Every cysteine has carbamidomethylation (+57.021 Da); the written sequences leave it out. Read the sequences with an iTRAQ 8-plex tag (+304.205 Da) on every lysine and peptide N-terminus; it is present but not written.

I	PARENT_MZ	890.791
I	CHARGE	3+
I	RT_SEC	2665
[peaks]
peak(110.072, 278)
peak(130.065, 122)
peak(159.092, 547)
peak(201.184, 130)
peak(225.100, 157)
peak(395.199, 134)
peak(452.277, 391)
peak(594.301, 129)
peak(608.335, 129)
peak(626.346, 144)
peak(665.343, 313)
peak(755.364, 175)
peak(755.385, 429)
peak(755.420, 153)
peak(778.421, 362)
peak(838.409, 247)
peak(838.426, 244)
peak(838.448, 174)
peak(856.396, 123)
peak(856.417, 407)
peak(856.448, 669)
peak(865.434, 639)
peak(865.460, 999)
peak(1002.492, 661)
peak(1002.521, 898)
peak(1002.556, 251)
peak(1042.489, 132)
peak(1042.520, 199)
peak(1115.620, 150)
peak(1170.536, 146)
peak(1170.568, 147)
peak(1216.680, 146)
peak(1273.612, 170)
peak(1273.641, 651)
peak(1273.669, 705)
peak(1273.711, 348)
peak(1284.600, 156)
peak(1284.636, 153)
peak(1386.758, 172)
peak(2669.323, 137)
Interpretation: FSSETWQNLGTLHSLAQAGYR
Estimated confidence: high, 99%
Chemical formula: C112[13C]7H180N33[15N]O36 | Calculated monoisotopic mass: 2669.3505 Da | Share of listed intensity explained: 58% | Bonds covered: 14 of 20 | Protein: Putative protein-lysine deacylase ABHD14B (ABHD14B, A0ABI8A1N4) | Precursor neutral mass: 2669.351 Da
Fragment ions: 110.072 = immonium H, 159.092 = immonium W, 225.100 = internal-HS, 395.199 = y3, 452.277 = b1, 594.301 = y5, 608.335 = b3-H2O, 626.346 = b3, 665.343 = y6, 755.385 = b4, 778.421 = y7, 838.426 = b5-H2O, 856.448 = b5, 865.460 = y8, 1002.521 = y9, 1042.520 = b6, 1170.568 = b7, 1273.669 = y12, 1284.600 = b8, 1386.758 = y13

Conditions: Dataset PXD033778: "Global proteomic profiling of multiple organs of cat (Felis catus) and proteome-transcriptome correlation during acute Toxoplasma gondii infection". Sample organism: Felis catus. Protease: trypsin. Measured on TripleTOF 5600.